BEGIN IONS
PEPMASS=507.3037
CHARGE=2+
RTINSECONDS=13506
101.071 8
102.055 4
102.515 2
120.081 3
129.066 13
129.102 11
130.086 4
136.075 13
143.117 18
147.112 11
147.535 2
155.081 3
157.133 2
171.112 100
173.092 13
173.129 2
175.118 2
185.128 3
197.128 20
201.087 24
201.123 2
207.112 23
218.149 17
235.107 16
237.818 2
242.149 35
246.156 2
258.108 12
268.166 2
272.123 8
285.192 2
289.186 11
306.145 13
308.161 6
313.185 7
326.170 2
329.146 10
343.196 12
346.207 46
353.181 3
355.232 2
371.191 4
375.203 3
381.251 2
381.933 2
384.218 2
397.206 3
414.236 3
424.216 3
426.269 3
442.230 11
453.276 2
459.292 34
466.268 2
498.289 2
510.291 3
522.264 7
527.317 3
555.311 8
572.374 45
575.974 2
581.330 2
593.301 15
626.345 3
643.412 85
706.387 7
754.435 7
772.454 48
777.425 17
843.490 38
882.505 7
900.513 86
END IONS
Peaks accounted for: 101.071: int(GA-CO), 129.066: int(GA), 129.102: y1-H2O, 130.086: y1-NH3, 143.117: a2, 147.112: y1, 157.133: int(AL-CO), 171.112: b2, 173.092: int(AQ(deam)-CO), 185.128: int(AL), 201.087: int(AQ(deam)), 201.123: y2-NH3, 218.149: y2, 242.149: b3, 258.108: int(GAQ(deam)), 272.123: int(AQ(deam)A), 289.186: y3, 313.185: int(LGAA), 329.146: int(GAQ(deam)A), 343.196: a4, 346.207: y4, 353.181: b4-H2O, 355.232: int(ALLG), 371.191: b4, 414.236: a5, 424.216: b5-H2O, 442.230: b5, 459.292: y5, 527.317: a6, 555.311: b6, 572.374: y6, 643.412: y7, 772.454: y8, 843.490: y9, 900.513: y10
Ranked matches: {"LGAQ(deam)ALLGAAK": "near certain, 99%"}
Chemical formula: C45H80N12O14; Calculated monoisotopic mass: 1012.5917 Da; Precursor error: +1.1 ppm; Explained intensity: 78%; Bond coverage: 10 of 10; Neutral mass: 1012.593 Da; Stretches of unproven order: none

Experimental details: The sample was obtained from Homo sapiens. The sample: extract: multidrug inhibitor bead kinase enrichment; method: 2 m monolithic silica-C18 column, Q Exactive. enzyme=trypsin. Precursor fragmentation: HCD.